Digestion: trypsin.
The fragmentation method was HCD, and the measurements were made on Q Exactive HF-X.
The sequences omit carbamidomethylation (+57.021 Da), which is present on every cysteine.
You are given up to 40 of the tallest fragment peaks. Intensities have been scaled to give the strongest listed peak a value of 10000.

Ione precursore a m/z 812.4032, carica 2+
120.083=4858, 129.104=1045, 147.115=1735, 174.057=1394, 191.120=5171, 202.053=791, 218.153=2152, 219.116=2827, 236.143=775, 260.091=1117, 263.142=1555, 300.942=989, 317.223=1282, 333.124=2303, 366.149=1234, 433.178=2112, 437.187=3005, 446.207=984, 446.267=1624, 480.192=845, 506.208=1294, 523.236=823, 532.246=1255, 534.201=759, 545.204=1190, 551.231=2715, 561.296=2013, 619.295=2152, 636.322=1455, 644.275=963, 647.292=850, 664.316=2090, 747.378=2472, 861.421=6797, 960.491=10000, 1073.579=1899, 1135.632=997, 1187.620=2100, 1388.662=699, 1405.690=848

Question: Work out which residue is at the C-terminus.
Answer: K (lysine).

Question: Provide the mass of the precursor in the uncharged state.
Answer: The neutral mass is 1622.792 Da, from (m/z − 1.00728) × 2.

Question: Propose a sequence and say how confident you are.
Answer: AFW(diox)NIVNWDEVAK, strong, 90%

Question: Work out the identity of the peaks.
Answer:
ion	m/z
y1	147.115
y2	218.153
y3	317.223
y4	446.267
y5	561.296
y6	747.378
y7	861.421
y8	960.491
y9	1073.579
y10	1187.620
y11	1405.690
b2	219.116
b3	437.187
b4	551.231
b5	664.316
y1-H2O	129.104
y11-NH3	1388.662
b4-NH3	534.201
b5-NH3	647.292
a2	191.120
a4	523.236
a5	636.322
internal-W(diox)N	333.124
internal-FW(diox)	366.149
internal-W(diox)NI	446.207
internal-FW(diox)N	480.192
internal-NWDE	545.204
immonium F	120.083